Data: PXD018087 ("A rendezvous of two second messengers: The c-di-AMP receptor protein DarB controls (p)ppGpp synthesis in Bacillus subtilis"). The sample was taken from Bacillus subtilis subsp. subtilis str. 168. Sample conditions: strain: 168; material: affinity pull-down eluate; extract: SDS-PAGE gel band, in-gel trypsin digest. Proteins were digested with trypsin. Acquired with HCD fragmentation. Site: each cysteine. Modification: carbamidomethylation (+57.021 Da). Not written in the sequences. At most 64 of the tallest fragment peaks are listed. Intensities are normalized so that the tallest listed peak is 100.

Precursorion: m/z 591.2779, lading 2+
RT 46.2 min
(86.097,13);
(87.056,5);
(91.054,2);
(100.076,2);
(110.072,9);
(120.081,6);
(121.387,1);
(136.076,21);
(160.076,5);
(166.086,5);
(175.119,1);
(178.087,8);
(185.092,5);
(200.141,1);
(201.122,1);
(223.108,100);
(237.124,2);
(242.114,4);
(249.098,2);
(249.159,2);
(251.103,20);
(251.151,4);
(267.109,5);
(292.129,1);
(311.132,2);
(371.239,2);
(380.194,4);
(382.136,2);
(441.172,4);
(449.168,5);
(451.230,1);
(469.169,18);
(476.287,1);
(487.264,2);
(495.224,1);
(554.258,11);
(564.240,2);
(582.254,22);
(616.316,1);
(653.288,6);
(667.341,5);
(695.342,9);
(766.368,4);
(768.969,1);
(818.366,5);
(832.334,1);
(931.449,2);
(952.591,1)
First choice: SYLSDEHIAF (prob. 85%)
Chemical formula: C54H76N12O18; Precursor mass error: +1.0 ppm; Explained intensity: 67%; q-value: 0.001; Protein: GTP pyrophosphokinase (relA, O54408); Residues: 18-27; Protein's organism: Bacillus subtilis; Precursor neutral mass: 1180.541 Da; Residues the ladder does not order: S1-Y2, S4-D5
Peak identities:
(86.097,13) immonium L/I;
(87.056,5) unassigned;
(91.054,2) unassigned;
(100.076,2) unassigned;
(110.072,9) immonium H;
(120.081,6) immonium F;
(121.387,1) unassigned;
(136.076,21) immonium Y;
(160.076,5) unassigned;
(166.086,5) y1;
(175.119,1) unassigned;
(178.087,8) unassigned;
(185.092,5) unassigned;
(200.141,1) unassigned;
(201.122,1) internal-LS;
(223.108,100) a2;
(237.124,2) y2;
(242.114,4) unassigned;
(249.098,2) internal-EH-H2O;
(249.159,2) unassigned;
(251.103,20) b2;
(251.151,4) internal-HI;
(267.109,5) internal-EH;
(292.129,1) unassigned;
(311.132,2) unassigned;
(371.239,2) unassigned;
(380.194,4) internal-EHI;
(382.136,2) internal-DEH;
(441.172,4) unassigned;
(449.168,5) unassigned;
(451.230,1) internal-EHIA;
(469.169,18) internal-SDEH;
(476.287,1) unassigned;
(487.264,2) y4;
(495.224,1) unassigned;
(554.258,11) unassigned;
(564.240,2) unassigned;
(582.254,22) unassigned;
(616.316,1) y5;
(653.288,6) unassigned;
(667.341,5) unassigned;
(695.342,9) unassigned;
(766.368,4) unassigned;
(768.969,1) unassigned;
(818.366,5) y7;
(832.334,1) b7;
(931.449,2) y8;
(952.591,1) unassigned